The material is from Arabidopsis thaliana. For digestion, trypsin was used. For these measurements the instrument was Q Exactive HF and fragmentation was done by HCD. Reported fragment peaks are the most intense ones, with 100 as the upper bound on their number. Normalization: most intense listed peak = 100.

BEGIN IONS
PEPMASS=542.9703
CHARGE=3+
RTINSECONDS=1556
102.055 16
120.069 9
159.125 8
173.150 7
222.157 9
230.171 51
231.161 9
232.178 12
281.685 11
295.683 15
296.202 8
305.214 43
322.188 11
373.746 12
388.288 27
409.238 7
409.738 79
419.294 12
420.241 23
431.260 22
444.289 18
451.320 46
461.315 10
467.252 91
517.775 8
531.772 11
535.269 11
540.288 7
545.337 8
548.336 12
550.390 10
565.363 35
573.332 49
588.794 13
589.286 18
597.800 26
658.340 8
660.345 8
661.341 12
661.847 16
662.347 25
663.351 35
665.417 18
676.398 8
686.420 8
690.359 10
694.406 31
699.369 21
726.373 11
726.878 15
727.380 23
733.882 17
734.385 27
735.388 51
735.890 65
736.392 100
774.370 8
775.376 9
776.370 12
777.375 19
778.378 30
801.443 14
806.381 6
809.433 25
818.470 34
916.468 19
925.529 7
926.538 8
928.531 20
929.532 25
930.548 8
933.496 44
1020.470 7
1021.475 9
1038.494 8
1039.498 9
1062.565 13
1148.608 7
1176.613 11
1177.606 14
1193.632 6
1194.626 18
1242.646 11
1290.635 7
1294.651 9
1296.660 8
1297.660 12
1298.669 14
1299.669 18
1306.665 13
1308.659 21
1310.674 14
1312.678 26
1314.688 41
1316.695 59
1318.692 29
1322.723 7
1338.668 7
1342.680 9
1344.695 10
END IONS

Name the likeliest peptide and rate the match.
1. [+304.2071]-REIDDENK[+304.2071]: 99%

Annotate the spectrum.
  467.252 b5++
  409.738 b4++
  573.332 b2-NH3
  451.320 y1
  933.496 b5
  305.214 intact tag
  565.363 y2
  818.470 b4
  694.406 y3
  809.433 y4
  916.468 b5-NH3
  102.055 imm E
  295.683 b2++
  801.443 b4-NH3
  588.794 b7++
  548.336 y2-NH3
  531.772 b6++
  461.315 b1
  231.161 b1++
  686.420 b3-NH3
  676.398 y3-H2O

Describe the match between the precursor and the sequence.
Using the theoretical m/z of 542.9696, one obtains an error of +1.3 ppm.

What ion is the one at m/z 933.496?
The peak at m/z 933.496 comes from b5, that is, the first 5 residues (REIDD), charge 1+.

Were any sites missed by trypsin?
1 skipped, after R1.

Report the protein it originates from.
AT4G23670 protein (At4g23670, Q9SUR0), residues 73 to 80; it is shared, with other genes numbering 1.